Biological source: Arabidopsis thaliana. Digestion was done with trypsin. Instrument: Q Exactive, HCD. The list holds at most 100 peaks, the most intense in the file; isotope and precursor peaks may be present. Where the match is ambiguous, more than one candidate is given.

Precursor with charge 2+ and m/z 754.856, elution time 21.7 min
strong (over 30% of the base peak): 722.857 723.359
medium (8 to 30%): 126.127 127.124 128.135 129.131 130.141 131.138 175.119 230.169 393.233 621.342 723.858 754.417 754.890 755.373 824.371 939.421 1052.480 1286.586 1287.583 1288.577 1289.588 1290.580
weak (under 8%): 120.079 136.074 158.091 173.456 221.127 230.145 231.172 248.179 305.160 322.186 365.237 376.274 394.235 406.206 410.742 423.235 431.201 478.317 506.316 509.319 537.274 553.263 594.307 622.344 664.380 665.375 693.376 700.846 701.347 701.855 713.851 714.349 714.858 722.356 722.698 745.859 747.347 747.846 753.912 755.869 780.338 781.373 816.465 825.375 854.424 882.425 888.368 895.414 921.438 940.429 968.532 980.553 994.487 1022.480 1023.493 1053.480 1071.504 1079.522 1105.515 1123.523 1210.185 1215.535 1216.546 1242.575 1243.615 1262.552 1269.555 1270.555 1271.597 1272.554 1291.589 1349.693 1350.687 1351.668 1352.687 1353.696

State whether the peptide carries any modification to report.
Yes. Modification list: a TMT 6/10/11-plex tag on the N-terminus, carbamidomethylation on C4 and oxidation on M7.

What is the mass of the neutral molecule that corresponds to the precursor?
1507.697 Da, obtained as 2 × (m/z − 1.00728).

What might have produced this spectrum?
(tmt)-YIDC(cam)TGM(ox)TFR - very strong

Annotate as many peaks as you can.
120.079 -> imm F | 126.127 -> tag reporter | 127.124 -> tag reporter | 128.135 -> tag reporter | 129.131 -> tag reporter | 130.141 -> tag reporter | 131.138 -> tag reporter | 136.074 -> imm Y | 158.091 -> y1-NH3 | 175.119 -> y1 | 230.169 -> cleaved tag | 231.172 -> cleaved tag+i | 305.160 -> y2-NH3 | 322.186 -> y2 | 365.237 -> a1 | 393.233 -> b1 | 394.235 -> b1+i | 406.206 -> y3-NH3 | 423.235 -> y3 | 478.317 -> a2 | 506.316 -> b2 | 621.342 -> b3 | 622.344 -> b3+i | 722.857 -> parent-CH4SO^2 | 723.359 -> parent-CH4SO^2+i | 723.858 -> parent-CH4SO^2+2i | 781.373 -> b4 | 824.371 -> y7-CH4SO | 825.375 -> y7-CH4SO+i | 854.424 -> a5 | 882.425 -> b5 | 888.368 -> y7 | 921.438 -> b6-H2O | 1022.480 -> b7-CH4SO | 1052.480 -> y9-CH4SO | 1053.480 -> y9-CH4SO+i | 1123.523 -> b8-CH4SO